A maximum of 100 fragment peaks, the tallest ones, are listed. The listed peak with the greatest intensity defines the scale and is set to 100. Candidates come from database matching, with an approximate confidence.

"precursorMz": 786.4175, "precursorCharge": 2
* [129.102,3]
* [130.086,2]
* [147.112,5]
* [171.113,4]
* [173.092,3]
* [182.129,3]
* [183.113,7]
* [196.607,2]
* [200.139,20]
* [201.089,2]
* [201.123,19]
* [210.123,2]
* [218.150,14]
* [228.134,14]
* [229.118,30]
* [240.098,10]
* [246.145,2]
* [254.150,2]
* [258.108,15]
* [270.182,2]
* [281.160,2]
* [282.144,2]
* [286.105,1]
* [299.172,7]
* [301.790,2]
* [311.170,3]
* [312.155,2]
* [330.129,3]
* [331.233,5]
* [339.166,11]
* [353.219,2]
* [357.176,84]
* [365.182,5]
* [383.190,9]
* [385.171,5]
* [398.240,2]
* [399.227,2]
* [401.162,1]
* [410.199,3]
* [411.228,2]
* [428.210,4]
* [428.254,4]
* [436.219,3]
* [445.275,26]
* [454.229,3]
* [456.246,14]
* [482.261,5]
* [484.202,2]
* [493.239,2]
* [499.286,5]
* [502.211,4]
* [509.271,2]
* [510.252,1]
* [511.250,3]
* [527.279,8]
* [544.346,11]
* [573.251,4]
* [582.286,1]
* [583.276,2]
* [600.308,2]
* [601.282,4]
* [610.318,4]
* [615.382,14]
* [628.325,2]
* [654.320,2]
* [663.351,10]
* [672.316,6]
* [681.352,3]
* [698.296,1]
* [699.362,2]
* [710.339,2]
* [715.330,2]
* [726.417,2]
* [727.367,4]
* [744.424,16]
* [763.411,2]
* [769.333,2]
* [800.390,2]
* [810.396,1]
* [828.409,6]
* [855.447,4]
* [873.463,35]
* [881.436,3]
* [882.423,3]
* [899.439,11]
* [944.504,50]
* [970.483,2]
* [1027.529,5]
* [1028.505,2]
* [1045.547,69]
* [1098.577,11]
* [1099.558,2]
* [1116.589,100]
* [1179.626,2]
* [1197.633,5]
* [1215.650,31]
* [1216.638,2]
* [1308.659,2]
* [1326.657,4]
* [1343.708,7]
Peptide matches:
1. VEQVATAEEAVNIAK (99%)
PTMs: none | Mass error: +0.1 ppm | Intensity explained: 83% | Cleavages seen: 13 of 14 | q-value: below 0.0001 | Source protein: Mucin-7 protein (SMACR_00497, A0A8S9A2Q8) | Protein positions: 456-470 | Organism: Sordaria macrospora | Observed mass: 1570.820 Da | Residues whose order the peaks leave open: V1-E2
Identified fragments: y1 +K at 147.11 | y2 +A at 218.15 | y3 +I at 331.23 | y4 +N at 445.28 | y5 +V at 544.35 | y6 +A at 615.38 | y7 +E at 744.42 | y8 +E at 873.46 | y9 +A at 944.50 | y10 +T at 1045.55 | y11 +A at 1116.59 | y12 +V at 1215.65 | y13 +Q at 1343.71 | b2 +VE at 229.12 | b3 +Q at 357.18 | b4 +V at 456.25 | b5 +A at 527.28 | b6 +T at 628.33 | b7 +A at 699.36 | b8 +E at 828.41 | y1-H2O at 129.10 | y1-NH3 at 130.09 | y2-H2O at 200.14 | y4-NH3 at 428.25 | y7-H2O at 726.42 | y8-H2O at 855.45 | y10-H2O at 1027.53 | y11-H2O at 1098.58 | y11-NH3 at 1099.56 | y12-H2O at 1197.63 | y13-H2O^2 at 663.35 | b3-H2O at 339.17 | b5-H2O at 509.27 | b5-NH3 at 510.25 | b6-H2O at 610.32 | b7-H2O at 681.35 | b8-H2O at 810.40 | a2 at 201.12 | a5 at 499.29 | int VA at 171.11 | int AT at 173.09 | int AE at 201.09 | int QV at 228.13 | int EQ-H2O at 240.10 | int EQ at 258.11 | int QVA at 299.17 | int AEE at 330.13 | int AVNI at 398.24 | int EQVA at 428.21

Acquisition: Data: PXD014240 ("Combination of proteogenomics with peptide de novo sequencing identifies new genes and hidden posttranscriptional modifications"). The material is from Sordaria macrospora. Sample details: strain: R19027 (wild type); genotype: wild type; genome: PRJNA391581; material: mycelium; time: 7 days; medium: BMM liquid medium; method: trypsin digestion, pH 8. The protease used was trypsin.